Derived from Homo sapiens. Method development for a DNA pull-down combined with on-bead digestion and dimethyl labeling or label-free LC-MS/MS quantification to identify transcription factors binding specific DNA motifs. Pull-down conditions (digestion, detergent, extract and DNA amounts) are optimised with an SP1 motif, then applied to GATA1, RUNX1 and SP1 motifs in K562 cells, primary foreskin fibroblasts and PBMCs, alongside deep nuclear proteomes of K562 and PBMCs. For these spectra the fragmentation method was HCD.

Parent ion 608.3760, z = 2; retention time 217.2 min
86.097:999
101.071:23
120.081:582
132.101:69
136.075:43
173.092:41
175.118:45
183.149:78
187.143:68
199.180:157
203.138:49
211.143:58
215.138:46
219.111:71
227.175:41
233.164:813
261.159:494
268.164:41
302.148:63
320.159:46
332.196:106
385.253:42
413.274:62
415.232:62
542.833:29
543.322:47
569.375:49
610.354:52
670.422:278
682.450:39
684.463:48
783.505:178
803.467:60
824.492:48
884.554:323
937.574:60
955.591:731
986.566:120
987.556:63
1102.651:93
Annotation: 86.097 is Imm-L/I | 120.081 is Imm-F | 132.101 is y1 | 173.092 is internal AT | 183.149 is internal PL-CO | 187.143 is internal TL-CO | 203.138 is y2 | 211.143 is internal PL | 215.138 is internal TL | 219.111 is internal FA | 233.164 is a2 | 261.159 is b2 | 302.148 is internal FAT-H2O | 320.159 is internal FAT | 332.196 is b3 | 413.274 is y4 | 415.232 is b4-H2O | 542.833 is b10²⁺ | 543.322 is y10-NH3²⁺ | 569.375 is y5 | 670.422 is y6 | 783.505 is y7 | 803.467 is b7 | 884.554 is y8 | 937.574 is y9-H2O | 955.591 is y9 | 1102.651 is y10
Possible identities: {"IFATLTRPLAL": "confident, 99%"}
PTMs: none
Elemental formula: C58H98N14O14
Calculated monoisotopic mass: 1214.7387 Da
Precursor error: -1.0 ppm
Intensity explained: 88%
Cleavages seen: 9 of 10
Source protein: Telomere-associated protein RIF1 (RIF1, Q5UIP0)
Residues: 854-864
Measured neutral mass: 1214.737 Da